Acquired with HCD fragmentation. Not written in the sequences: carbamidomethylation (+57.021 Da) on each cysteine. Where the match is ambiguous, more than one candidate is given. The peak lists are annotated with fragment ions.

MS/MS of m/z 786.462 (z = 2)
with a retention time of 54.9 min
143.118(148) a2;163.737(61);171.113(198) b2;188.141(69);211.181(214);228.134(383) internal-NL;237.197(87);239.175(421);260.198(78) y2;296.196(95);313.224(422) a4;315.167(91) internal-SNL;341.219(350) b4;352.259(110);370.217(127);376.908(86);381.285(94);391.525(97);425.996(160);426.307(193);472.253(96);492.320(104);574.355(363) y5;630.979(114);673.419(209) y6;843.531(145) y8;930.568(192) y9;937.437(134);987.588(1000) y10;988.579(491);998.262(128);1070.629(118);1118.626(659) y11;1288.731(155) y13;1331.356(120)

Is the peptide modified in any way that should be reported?
No modification to report.

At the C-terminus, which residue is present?
K = lysine.

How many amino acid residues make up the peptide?
Residues: 16.

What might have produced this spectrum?
1) LGLGLMGSGIVSNLLK [99%]

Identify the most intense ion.
At m/z 987.588 the ion is y10, which denotes the last 10 residues (GSGIVSNLLK), charge 1+.